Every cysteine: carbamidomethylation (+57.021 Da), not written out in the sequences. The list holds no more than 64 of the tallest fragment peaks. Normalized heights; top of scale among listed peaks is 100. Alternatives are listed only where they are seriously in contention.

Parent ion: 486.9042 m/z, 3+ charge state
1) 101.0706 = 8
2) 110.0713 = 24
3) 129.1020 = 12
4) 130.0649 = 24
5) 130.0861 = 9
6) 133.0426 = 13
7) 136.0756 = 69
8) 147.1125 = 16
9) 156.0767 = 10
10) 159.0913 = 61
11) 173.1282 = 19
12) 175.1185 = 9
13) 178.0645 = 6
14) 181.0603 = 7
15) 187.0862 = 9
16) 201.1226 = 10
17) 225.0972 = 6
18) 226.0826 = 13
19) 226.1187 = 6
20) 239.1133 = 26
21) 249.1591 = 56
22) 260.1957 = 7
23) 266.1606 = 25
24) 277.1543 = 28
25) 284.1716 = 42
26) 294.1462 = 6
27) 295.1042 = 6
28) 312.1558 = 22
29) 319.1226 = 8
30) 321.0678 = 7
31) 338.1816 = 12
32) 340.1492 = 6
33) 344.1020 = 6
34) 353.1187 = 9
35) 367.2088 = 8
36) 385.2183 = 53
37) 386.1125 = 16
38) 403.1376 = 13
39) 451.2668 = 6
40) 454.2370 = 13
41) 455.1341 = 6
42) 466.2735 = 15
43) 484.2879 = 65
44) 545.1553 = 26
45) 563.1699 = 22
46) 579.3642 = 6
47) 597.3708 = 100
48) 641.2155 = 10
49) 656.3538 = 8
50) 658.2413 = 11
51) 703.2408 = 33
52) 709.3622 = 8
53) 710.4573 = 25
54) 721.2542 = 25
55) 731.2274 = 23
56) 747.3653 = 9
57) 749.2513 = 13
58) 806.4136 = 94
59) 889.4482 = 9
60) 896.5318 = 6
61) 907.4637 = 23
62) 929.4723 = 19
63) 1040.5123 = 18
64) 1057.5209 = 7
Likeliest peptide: QNCCWLLVTHK
Assignment confidence: almost certain
Chemical formula: C63H99N19O17S2
Error: -0.0 ppm
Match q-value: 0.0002
Observed mass: 1457.691 Da
Order taken from the database: Q1-C3
Peak labels: y1 (147.1125); y2 (284.1716); y3 (385.2183); y4 (484.2879); y5 (597.3708); y6 (710.4573); y7 (896.5318); b3 (403.1376); b4 (563.1699); b5 (749.2513); y1-H2O (129.1020); y1-NH3 (130.0861); y2-H2O (266.1606); y3-H2O (367.2088); y4-H2O (466.2735); y5-H2O (579.3642); b2-H2O (225.0972); b2-NH3 (226.0826); b3-NH3 (386.1125); b4-H2O (545.1553); a1 (101.0706); a5 (721.2542); VT-CO internal (173.1282); VT internal (201.1226); TH internal (239.1133); CC internal (321.0678); VTH internal (338.1816); LVTH internal (451.2668); immonium H (110.0713); immonium C(cam) (133.0426); immonium W (159.0913)

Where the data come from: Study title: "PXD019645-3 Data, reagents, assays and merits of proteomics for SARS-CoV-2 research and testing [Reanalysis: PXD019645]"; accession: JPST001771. Recorded for this sample: material: cells. Digestion enzyme: trypsin. Tandem mass spectra were obtained on Orbitrap Fusion Lumos.